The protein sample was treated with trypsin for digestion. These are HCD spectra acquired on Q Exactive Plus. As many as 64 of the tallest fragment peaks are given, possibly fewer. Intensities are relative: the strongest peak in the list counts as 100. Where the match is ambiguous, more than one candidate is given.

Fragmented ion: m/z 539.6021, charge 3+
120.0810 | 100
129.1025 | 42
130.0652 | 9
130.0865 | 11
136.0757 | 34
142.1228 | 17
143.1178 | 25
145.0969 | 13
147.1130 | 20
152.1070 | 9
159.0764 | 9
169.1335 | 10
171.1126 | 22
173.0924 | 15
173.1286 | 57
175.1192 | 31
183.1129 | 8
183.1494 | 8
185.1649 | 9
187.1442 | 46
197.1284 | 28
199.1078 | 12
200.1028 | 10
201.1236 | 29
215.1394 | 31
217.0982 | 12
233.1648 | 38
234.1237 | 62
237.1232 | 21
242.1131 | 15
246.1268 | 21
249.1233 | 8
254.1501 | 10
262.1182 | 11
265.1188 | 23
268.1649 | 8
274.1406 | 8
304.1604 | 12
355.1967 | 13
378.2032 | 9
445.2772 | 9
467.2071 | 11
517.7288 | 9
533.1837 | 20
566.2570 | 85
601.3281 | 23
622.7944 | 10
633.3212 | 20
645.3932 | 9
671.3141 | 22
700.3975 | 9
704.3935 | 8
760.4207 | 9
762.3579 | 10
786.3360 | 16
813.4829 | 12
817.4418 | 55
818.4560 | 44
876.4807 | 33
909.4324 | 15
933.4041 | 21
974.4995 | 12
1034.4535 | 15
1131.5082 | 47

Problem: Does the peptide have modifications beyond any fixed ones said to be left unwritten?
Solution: No, none.

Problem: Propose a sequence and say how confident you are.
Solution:
1) LTASLPTFDTHEER (99%)

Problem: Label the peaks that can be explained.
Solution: Imm-F 120.0810, y1 175.1192, a2 187.1442, b2-H2O 197.1284, b2 215.1394, b3-H2O 268.1649, y2 304.1604, b4-H2O 355.1967, y7²⁺ 467.2071, y8²⁺ 517.7288, y9²⁺ 566.2570, y10²⁺ 622.7944, y5 671.3141, y6 786.3360, y7 933.4041, y8 1034.4535, y9 1131.5082

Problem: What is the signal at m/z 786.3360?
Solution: The peak at m/z 786.3360 belongs to y6, i.e. the last 6 residues (DTHEER), charge 1+.